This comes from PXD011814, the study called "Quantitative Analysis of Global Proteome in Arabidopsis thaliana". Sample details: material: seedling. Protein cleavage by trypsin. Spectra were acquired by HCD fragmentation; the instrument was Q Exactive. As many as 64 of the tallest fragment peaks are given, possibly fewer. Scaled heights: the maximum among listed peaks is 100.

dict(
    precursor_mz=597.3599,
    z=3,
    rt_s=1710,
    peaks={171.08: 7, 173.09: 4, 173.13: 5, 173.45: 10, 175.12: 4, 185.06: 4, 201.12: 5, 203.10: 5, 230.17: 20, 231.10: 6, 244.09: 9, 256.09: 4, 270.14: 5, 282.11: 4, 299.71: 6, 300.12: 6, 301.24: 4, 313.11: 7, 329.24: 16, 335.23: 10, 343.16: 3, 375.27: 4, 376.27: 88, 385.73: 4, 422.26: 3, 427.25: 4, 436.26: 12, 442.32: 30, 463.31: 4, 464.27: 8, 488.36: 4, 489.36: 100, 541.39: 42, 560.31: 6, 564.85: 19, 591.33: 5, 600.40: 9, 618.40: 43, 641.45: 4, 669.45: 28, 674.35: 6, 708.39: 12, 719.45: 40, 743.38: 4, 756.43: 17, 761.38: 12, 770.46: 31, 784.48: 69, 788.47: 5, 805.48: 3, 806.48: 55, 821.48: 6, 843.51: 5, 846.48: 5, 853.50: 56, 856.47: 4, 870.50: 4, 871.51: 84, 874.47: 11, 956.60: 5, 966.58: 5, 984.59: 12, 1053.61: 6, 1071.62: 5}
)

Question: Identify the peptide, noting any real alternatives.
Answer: {"[TMT6plex]-VIVGADSLSTELK[TMT6plex]": "99%"}

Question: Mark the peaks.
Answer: 376.27 (y1), 489.36 (y2), 618.40 (y3), 719.45 (y4), 806.48 (y5), 329.24 (b1), 442.32 (b2), 541.39 (b3), 669.45 (b5), 784.48 (b6), 871.51 (b7), 984.59 (b8), 1071.62 (b9), 600.40 (y3-H2O), 788.47 (y5-H2O), 853.50 (b7-H2O), 966.58 (b8-H2O), 1053.61 (b9-H2O), 301.24 (a1), 641.45 (a5), 843.51 (a7), 956.60 (a8), 173.13 (int SL-CO), 201.12 (int SL), 203.10 (int TE-CO), 231.10 (int TE), 244.09 (int GAD), 343.16 (int VGAD), 230.17 (whole tag)

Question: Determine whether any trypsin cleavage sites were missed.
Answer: None present.

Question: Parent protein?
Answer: glucose-6-phosphate 1-epimerase (At5g66530, Q9FJY6), residues 158 to 170 (not unique: other genes encoding it, 3).

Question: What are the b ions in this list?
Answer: b1, b2, b3, b5, b6, b7, b8 and b9.